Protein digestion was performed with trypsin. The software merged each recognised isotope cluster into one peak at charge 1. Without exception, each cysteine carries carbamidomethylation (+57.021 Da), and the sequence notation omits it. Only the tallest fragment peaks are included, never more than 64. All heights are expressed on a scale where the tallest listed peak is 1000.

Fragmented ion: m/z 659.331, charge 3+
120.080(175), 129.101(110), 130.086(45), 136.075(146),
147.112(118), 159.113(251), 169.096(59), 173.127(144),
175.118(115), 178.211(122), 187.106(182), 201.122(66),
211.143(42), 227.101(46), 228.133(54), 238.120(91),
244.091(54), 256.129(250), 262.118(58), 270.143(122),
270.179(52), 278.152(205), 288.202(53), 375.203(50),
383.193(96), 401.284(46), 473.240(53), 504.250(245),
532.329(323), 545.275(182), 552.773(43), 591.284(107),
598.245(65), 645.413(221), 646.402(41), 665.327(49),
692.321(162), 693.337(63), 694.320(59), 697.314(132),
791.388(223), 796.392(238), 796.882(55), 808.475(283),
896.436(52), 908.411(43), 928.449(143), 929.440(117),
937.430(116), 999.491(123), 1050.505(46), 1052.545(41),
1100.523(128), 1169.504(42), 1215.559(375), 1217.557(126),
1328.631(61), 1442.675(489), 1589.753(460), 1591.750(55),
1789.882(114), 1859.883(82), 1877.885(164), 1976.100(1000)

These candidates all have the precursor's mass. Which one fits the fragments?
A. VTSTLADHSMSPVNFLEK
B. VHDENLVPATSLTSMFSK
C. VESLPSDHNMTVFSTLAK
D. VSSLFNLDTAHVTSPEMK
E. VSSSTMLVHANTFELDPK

Answer: D

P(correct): 0.99
Annotated peaks:
120.080: imm. F
129.101: y1-H2O+
130.086: y1-NH3+
147.112: y1+
159.113: a2+
169.096: b2-H2O+
173.127: internal SL-CO
187.106: b2+
201.122: internal SL
227.101: internal PE
228.133: internal NL
256.129: b3-H2O+
262.118: internal FN
278.152: y2+
375.203: internal LFN
504.250: y4+
591.284: y5+
692.321: y6+
791.388: y7+
928.449: y8+
999.491: y9+
1100.523: y10+
1215.559: y11+
1328.631: y12+
1442.675: y13+
1589.753: y14+
1789.882: y16+
1859.883: y17-NH3+